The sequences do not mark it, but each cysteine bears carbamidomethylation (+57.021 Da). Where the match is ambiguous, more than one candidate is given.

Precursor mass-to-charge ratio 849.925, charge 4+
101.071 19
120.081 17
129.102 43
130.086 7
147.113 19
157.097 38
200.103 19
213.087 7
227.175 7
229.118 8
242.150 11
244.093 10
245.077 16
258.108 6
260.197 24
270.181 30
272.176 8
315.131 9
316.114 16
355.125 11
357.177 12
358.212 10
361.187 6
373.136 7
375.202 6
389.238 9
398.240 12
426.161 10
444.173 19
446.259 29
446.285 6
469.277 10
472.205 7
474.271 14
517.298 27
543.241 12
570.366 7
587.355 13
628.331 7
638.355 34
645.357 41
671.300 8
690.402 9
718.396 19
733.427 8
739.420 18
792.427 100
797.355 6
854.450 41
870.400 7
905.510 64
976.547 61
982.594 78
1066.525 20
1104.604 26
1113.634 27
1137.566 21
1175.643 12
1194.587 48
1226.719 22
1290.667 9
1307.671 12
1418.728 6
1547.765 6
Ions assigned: Q immonium at 101.071, F immonium at 120.081, a1 at 129.102, y1-NH3 at 130.086, y1 at 147.113, b1 at 157.097, int. QA at 200.103, int. DP at 213.087, int. ID at 229.118, int. LQ at 242.150, int. QD at 244.093, int. DE at 245.077, int. EQ at 258.108, y2 at 260.197, b2 at 270.181, int. QDA at 315.131, int. DEA at 316.114, int. EQD-H2O at 355.125, int. QVE at 357.177, int. EQD at 373.136, y3 at 389.238, b3 at 398.240, int. DEAQ at 444.173, y4 at 446.259, b4 at 469.277, int. VEQD at 472.205, y5 at 517.298, y6-NH3 at 628.331, y6 at 645.357, b6 at 739.420, y7 at 792.427, b7 at 854.450, y8 at 905.510, y9 at 976.547, b9 at 1066.525, y10 at 1104.604, b10 at 1137.566, y11 at 1175.643, b11 at 1194.587, y12 at 1290.667, b12 at 1307.671, y13 at 1418.728, y14 at 1547.765
Proposed peptide: [+43.0058]-LLQANRDPDAGIDEAQVEQDAQALFQAGELK, 99%
Formula: C144H230N42O53
Calculated monoisotopic mass: 3395.6593 Da
Matched intensity: 75%
Bond coverage: 24 of 30
Source protein: Annexin A5 (ANXA5, P08758)
Species: Homo sapiens
Observed mass: 3395.671 Da
Residues whose order the peaks leave open: N5-R6, P8-D9, D13-V17

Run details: Origin (species): Homo sapiens. Sample details: clinical group: histologically normal; time: adult; material: monocytes; extract: basic reversed-phase peptide fractionation; method: basic reversed-phase fractionation, LTQ Orbitrap Velos; fraction: 06. Ion dissociation was performed by HCD.